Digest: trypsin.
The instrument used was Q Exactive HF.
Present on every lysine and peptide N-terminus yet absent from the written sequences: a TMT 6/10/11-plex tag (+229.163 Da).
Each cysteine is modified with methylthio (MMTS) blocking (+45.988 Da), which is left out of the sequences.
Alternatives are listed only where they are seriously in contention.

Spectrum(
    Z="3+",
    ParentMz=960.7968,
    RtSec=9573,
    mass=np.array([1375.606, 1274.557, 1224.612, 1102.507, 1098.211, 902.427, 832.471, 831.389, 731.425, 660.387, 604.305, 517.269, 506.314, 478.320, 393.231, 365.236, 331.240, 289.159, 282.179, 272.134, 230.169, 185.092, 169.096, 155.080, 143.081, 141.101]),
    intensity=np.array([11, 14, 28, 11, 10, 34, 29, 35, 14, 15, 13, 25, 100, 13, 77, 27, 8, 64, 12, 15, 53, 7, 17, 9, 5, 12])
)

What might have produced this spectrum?
YIPGATM[Oxidation]GTSPALTGDEAAGAADLDNR
Estimated confidence: 99%

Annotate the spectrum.
506.314 b2 | 393.231 b1 | 289.159 y2 | 230.169 intact tag | 831.389 y8 | 902.427 y9 | 832.471 b6 | 1224.612 b10 | 365.236 a1 | 517.269 y4 | 169.096 int PA | 660.387 b4 | 272.134 y2-NH3 | 731.425 b5 | 1274.557 y13 | 478.320 a2 | 141.101 int PA-CO | 282.179 int PAL | 1375.606 y14 | 1102.507 y11 | 155.080 int PG | 185.092 int SP | 143.081 int AA